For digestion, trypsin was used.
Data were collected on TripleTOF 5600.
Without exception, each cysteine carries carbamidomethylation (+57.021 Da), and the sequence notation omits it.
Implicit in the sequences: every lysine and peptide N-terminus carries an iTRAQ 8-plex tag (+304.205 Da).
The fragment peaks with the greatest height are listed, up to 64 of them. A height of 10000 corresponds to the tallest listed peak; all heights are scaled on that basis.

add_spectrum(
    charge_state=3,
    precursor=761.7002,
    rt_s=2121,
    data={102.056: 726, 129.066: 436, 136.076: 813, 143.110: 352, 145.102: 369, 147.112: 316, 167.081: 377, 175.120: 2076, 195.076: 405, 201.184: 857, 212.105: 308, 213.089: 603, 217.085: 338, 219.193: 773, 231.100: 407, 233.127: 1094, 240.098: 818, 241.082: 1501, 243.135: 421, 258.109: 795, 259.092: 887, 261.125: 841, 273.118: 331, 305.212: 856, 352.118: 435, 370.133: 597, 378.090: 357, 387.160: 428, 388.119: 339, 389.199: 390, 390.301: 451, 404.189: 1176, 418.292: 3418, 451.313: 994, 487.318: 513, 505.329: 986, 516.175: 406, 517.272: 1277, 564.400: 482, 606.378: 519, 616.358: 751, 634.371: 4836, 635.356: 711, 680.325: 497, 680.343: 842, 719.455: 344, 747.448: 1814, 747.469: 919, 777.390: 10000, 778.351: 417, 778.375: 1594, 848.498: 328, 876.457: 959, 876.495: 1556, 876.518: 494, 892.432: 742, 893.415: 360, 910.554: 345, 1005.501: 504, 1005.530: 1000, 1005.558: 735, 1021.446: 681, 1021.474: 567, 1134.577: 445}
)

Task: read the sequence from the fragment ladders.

The 3+ precursor ion, m/z 761.7002, has neutral mass 2282.079 Da.

y ions: C-terminus first, starting mass water plus a proton (19.018):
y1 175.120: +156.102 = R
y3 404.189: +229.069 = possibly D + N
y4 517.272: +113.083 = L/I
y5 680.343: +163.071 = Y
y6 777.390: +97.047 = P
y7 892.432: +115.042 = D
Subtract the last y ion from the whole peptide (MH+): 1390.65 = an unresolved gap

b series read N-terminus first; origin at a proton (1.007):
b1 418.292: +417.285 = L/I with the terminal +304.21
b2 505.329: +87.037 = S
b3 634.371: +129.042 = E
b4 747.448: +113.077 = L/I
b5 876.495: +129.047 = E
b6 1005.530: +129.035 = E
b7 1134.577: +129.047 = E

b 1134.577 plus y 892.432 differs from the neutral mass plus two protons by 257.08 = possibly C(+57.02) + P, or E + Q

What the steps support is LSELEEE<gap 257.08>DPYL<gap 229.069>R; they leave the rest open. Leu and Ile weigh the same, so both are written L.

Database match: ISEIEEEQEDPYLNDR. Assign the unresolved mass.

257.08 Da is QE, whose residues add up to 257.101.
229.069 Da is ND, whose residues add up to 229.070.
Its calculated mass is 2282.086 Da, and the precursor gives 2282.079.

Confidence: near certain
What each peak is:
mz,ion
175.120,y_1
404.189,y_3
517.272,y_4
680.343,y_5
777.390,y_6
389.199,y_6^2
892.432,y_7
1021.446,y_8
418.292,b_1
505.329,b_2
634.371,b_3
747.448,b_4
876.495,b_5
1005.530,b_6
1134.577,b_7
273.118,y_2-NH3
387.160,y_3-NH3
487.318,b_2-H2O
616.358,b_3-H2O
390.301,a_1
606.378,a_3
848.498,a_5
213.089,int. DP
233.127,int. PY-CO
240.098,int. EQ-H2O
241.082,int. EE-H2O
243.135,int. EI
258.109,int. EQ
259.092,int. EE
261.125,int. PY
102.056,imm E
136.076,imm Y
305.212,tag ion